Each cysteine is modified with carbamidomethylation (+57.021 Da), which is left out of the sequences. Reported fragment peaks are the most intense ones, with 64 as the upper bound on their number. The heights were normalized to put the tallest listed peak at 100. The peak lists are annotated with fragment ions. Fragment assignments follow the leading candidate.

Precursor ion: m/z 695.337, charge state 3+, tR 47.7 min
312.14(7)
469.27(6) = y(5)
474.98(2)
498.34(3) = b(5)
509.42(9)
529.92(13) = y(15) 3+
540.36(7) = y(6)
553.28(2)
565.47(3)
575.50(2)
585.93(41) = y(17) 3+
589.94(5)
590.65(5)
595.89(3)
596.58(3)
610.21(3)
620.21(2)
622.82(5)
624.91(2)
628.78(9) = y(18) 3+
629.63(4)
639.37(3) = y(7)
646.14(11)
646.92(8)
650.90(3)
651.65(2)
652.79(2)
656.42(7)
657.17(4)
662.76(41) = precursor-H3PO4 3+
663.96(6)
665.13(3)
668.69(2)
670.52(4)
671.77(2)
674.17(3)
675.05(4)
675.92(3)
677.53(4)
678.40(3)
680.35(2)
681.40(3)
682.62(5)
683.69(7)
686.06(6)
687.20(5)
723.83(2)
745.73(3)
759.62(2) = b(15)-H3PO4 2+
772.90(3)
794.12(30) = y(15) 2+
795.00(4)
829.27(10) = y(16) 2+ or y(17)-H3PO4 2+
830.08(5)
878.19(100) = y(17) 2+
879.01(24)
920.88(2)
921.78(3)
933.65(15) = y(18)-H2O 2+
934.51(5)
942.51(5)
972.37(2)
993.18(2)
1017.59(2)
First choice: VTEPAPPEKAES[Phospho]EVAPGAPK - 0.99
PTMs: phosphorylation on S12
Chemical formula: C88H143N22O34P
Calculated monoisotopic mass: 2082.9875 Da
Explained intensity: 56%
Bonds covered: 6 of 19
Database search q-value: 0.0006
Measured neutral mass: 2082.989 Da

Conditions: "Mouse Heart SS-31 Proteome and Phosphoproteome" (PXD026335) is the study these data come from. The sample was obtained from Mus musculus. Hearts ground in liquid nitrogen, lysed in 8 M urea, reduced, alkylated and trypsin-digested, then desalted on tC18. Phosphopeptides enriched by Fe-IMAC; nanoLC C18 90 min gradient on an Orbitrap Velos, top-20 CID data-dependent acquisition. Conditions of this sample: material: heart; extract: phosphopeptide enrichment (Fe-IMAC); method: LTQ Orbitrap Velos, CID ion trap MS/MS. Proteolysis: trypsin. Spectra were acquired by CID fragmentation. Expect fragment mass errors of up to 0.5 m/z.